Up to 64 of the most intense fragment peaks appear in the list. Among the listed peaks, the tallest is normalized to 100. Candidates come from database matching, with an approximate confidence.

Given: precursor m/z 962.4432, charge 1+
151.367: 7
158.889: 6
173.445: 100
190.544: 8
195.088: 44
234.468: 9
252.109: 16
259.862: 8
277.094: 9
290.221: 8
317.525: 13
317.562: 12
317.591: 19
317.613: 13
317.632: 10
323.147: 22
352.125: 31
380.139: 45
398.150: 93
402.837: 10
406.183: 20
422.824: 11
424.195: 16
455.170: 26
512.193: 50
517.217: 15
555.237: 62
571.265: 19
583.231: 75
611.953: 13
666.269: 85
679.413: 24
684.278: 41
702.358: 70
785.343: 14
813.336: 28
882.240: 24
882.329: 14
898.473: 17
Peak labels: int(HG) at 195.088 | int(HGG) at 252.109 | int(HGGA) at 323.147 | b(3) at 398.150 | b(4) at 455.170 | b(5) at 512.193 | a(6) at 555.237 | b(6) at 583.231 | b(7)-H2O at 666.269 | b(7) at 684.278 | y(7) at 702.358 | b(8)-H2O at 813.336
Best candidate: MEHGGATFI (very high, 99%)
Molecular formula: C42H63N11O13S
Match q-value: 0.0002
From protein: Extracellular sulfatase Sulf-1 (SULF1, Q8IWU6)
Precursor neutral mass: 961.436 Da
Order not shown by the fragments: M1-E2, F8-I9

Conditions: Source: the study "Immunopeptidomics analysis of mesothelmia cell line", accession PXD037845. organism=Homo sapiens. Prep note: protease digestion skipped. Data acquired on Orbitrap Fusion.